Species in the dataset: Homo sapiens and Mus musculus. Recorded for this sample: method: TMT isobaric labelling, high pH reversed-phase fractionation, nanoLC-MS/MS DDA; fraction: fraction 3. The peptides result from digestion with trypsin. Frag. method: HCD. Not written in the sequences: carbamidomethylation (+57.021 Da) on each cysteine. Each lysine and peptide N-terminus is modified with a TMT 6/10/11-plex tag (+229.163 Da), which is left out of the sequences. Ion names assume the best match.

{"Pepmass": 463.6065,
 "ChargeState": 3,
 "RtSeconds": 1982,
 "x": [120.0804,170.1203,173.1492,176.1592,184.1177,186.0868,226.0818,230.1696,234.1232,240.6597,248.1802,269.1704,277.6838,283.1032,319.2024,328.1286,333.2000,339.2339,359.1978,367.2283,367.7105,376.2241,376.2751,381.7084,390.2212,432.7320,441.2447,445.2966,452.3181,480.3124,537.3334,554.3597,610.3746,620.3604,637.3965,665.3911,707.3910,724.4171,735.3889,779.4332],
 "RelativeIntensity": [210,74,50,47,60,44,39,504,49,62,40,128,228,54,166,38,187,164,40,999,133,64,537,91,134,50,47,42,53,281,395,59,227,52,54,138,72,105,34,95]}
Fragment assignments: [(184.1177, "b1²⁺"), (230.1696, "tag ion"), (240.6597, "b2²⁺"), (339.2339, "a1"), (367.2283, "b1"), (376.2751, "y1"), (452.3181, "a2"), (480.3124, "b2")]
Interpretation: HLPSHPDK
Match probability: 65%